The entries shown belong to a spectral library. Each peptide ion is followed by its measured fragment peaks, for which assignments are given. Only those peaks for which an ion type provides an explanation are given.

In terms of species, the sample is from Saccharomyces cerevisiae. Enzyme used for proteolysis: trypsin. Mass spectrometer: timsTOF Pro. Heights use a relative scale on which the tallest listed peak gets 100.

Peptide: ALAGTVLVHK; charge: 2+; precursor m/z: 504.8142
MZ: 256.163 | rel_int: 2 | annotation: b3+
MZ: 284.171 | rel_int: 7 | annotation: y2+
MZ: 348.724 | rel_int: 2 | annotation: y6++
MZ: 377.233 | rel_int: 5 | annotation: y7++
MZ: 383.238 | rel_int: 20 | annotation: y3+
MZ: 396.224 | rel_int: 2 | annotation: b5-H2O+
MZ: 403.747 | rel_int: 8 | annotation: y8-H2O++
MZ: 414.234 | rel_int: 6 | annotation: b5+
MZ: 460.289 | rel_int: 4 | annotation: y9-H2O++
MZ: 478.316 | rel_int: 3 | annotation: y4-H2O+
MZ: 496.292 | rel_int: 3 | annotation: p-NH3++
MZ: 496.320 | rel_int: 7 | annotation: y4+
MZ: 513.303 | rel_int: 3 | annotation: b6+
MZ: 595.393 | rel_int: 19 | annotation: y5+
MZ: 696.444 | rel_int: 2 | annotation: y6+
MZ: 735.445 | rel_int: 2 | annotation: y7-H2O+
MZ: 753.458 | rel_int: 44 | annotation: y7+
MZ: 806.484 | rel_int: 16 | annotation: y8-H2O+
MZ: 824.495 | rel_int: 100 | annotation: y8+
MZ: 919.566 | rel_int: 2 | annotation: y9-H2O+
MZ: 937.583 | rel_int: 20 | annotation: y9+
MZ: 1008.620 | rel_int: 19 | annotation: p+
Reliability: 99%

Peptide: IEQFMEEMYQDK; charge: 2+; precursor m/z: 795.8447
MZ: 371.192 | rel_int: 56 | annotation: b3+
MZ: 390.192 | rel_int: 11 | annotation: y3+
MZ: 500.251 | rel_int: 8 | annotation: b4-H2O+
MZ: 518.259 | rel_int: 11 | annotation: b4+
MZ: 553.262 | rel_int: 23 | annotation: y4+
MZ: 649.289 | rel_int: 8 | annotation: b5+
MZ: 684.298 | rel_int: 20 | annotation: y5+
MZ: 730.781 | rel_int: 9 | annotation: y11-NH3++
MZ: 786.838 | rel_int: 10 | annotation: p-H2O++
MZ: 813.347 | rel_int: 46 | annotation: y6+
MZ: 1010.433 | rel_int: 7 | annotation: a8+
MZ: 1038.427 | rel_int: 12 | annotation: b8+
MZ: 1073.423 | rel_int: 22 | annotation: y8+
MZ: 1220.498 | rel_int: 17 | annotation: y9+
MZ: 1330.547 | rel_int: 48 | annotation: y10-H2O+
MZ: 1348.543 | rel_int: 85 | annotation: y10+
MZ: 1590.681 | rel_int: 100 | annotation: p+
Reliability: 99%

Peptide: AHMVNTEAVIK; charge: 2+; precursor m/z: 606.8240
MZ: 209.101 | rel_int: 3 | annotation: b2+
MZ: 260.195 | rel_int: 3 | annotation: y2+
MZ: 340.142 | rel_int: 5 | annotation: b3+
MZ: 430.301 | rel_int: 1 | annotation: y4+
MZ: 439.209 | rel_int: 10 | annotation: b4+
MZ: 553.249 | rel_int: 2 | annotation: b5+
MZ: 559.345 | rel_int: 2 | annotation: y5+
MZ: 597.818 | rel_int: 2 | annotation: p-H2O++
MZ: 598.321 | rel_int: 2 | annotation: p-H2O++ 13C
MZ: 654.309 | rel_int: 2 | annotation: b6+
MZ: 660.387 | rel_int: 3 | annotation: y6+
MZ: 766.323 | rel_int: 1 | annotation: b7-NH3+
MZ: 774.430 | rel_int: 7 | annotation: y7+
MZ: 783.343 | rel_int: 8 | annotation: b7+
MZ: 854.377 | rel_int: 6 | annotation: b8+
MZ: 873.502 | rel_int: 9 | annotation: y8+
MZ: 953.429 | rel_int: 6 | annotation: b9+
MZ: 1004.540 | rel_int: 16 | annotation: y9+
MZ: 1141.603 | rel_int: 25 | annotation: y10+
MZ: 1212.637 | rel_int: 100 | annotation: p+
Reliability: 99%